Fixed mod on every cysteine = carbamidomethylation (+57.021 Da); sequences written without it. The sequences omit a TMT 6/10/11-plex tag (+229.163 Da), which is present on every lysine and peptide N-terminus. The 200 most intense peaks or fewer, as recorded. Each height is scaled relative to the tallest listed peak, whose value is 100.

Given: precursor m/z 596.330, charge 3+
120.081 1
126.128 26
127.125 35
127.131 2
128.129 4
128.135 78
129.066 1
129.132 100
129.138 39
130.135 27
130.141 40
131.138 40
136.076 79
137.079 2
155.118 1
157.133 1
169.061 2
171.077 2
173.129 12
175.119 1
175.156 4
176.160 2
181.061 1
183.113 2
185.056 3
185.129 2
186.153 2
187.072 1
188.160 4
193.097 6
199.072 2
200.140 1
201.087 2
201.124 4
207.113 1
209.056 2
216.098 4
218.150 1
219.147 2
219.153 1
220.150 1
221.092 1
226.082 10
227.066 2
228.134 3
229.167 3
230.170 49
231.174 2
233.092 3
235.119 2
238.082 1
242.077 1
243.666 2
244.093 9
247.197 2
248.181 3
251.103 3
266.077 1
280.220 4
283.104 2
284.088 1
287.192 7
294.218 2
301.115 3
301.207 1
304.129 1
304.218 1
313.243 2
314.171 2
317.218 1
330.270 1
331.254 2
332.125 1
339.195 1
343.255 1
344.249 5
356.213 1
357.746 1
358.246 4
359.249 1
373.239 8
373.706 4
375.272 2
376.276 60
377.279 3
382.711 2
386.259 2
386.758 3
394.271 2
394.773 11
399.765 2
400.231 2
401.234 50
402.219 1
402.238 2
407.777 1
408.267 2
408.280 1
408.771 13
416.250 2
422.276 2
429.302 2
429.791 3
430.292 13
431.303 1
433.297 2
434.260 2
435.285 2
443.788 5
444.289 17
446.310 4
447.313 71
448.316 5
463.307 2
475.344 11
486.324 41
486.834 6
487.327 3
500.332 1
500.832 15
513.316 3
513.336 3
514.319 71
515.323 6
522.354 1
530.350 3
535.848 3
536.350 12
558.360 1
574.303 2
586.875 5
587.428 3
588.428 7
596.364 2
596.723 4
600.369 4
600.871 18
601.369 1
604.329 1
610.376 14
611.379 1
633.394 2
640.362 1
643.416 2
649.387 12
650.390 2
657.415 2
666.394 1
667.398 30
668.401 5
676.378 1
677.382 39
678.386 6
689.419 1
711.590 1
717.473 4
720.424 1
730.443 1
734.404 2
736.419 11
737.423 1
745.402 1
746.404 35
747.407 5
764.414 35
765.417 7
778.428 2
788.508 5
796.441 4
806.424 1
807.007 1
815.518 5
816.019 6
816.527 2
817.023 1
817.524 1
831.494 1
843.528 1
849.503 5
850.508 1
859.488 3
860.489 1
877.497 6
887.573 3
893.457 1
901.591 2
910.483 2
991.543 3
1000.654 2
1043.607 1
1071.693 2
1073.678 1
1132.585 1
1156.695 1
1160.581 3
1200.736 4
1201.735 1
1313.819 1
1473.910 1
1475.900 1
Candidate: GNIYSLNEGYAK
Match confidence: high, 99%
Close rivals: none found
Mods: only the fixed ones
Molecular formula: C75[13C]8H129N17[15N]2O24
Calculated monoisotopic mass: 1785.9667 Da
Measured neutral mass: 1785.968 Da
Order not shown by the fragments: none
Labelled peaks: 129.132 = tag reporter; 136.076 = immonium Y; 128.135 = tag reporter; 514.319 = b(3); 447.313 = y(2); 376.276 = y(1); 401.234 = b(2); 230.170 = intact tag; 486.324 = a(3); 131.138 = tag reporter; 130.141 = tag reporter; 677.382 = b(4); 129.138 = tag reporter; 127.125 = tag reporter; 764.414 = b(5); 746.404 = b(5)-H2O; 667.398 = y(4); 130.135 = tag reporter; 126.128 = tag reporter; 610.376 = y(3); 173.129 = internal SL-CO; 649.387 = y(4)-H2O; 736.419 = a(5); 226.082 = internal NE-H2O; 244.093 = internal NE; 373.239 = a(2); 765.417 = b(5) M+1; 287.192 = b(1); 877.497 = b(6); 678.386 = b(4) M+1; 193.097 = internal GY-CO; 515.323 = b(3) M+1; 448.316 = y(2) M+1; 849.503 = a(6); 747.407 = b(5)-H2O M+1; 668.401 = y(4) M+1; 796.441 = y(5); 201.124 = internal SL; 216.098 = internal NE-CO; 128.129 = tag reporter; 233.092 = internal YS-H2O; 228.134 = internal NI; 487.327 = a(3) M+1; 301.115 = internal NEG; 859.488 = b(6)-H2O; 991.543 = b(7); 377.279 = y(1) M+1; 1160.581 = b(9)-NH3; 251.103 = internal YS; 910.483 = y(6); 183.113 = internal SL-H2O; 402.238 = b(2) M+1; 650.390 = y(4)-H2O M+1; 429.302 = y(2)-H2O; 778.428 = y(5)-H2O; 231.174 = intact tag M+1; 283.104 = internal NEG-H2O; 127.131 = tag reporter; 169.061 = internal EG-H2O; 137.079 = immonium Y M+1; 221.092 = internal GY; 187.072 = internal EG; 200.140 = internal NI-CO; 850.508 = a(6) M+1; 737.423 = a(5) M+1; 611.379 = y(3) M+1; 893.457 = y(6)-NH3; 860.489 = b(6)-H2O M+1
Probably co-isolated: KQTALAELVK/3 at m/z 596.72, with 475.344 = y(2); 588.428 = y(3); 717.473 = y(4); 788.508 = y(5); 887.573 = b(4); 901.591 = y(6); 1000.654 = b(5); 1071.693 = b(6); 1073.678 = y(8); 1200.736 = b(7); 1201.735 = y(9); 1313.819 = b(8)

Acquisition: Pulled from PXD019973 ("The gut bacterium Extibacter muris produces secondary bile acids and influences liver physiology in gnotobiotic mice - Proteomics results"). The sample originates from Mus musculus. Proteins were proteolysed with trypsin. MS used: Q Exactive HF.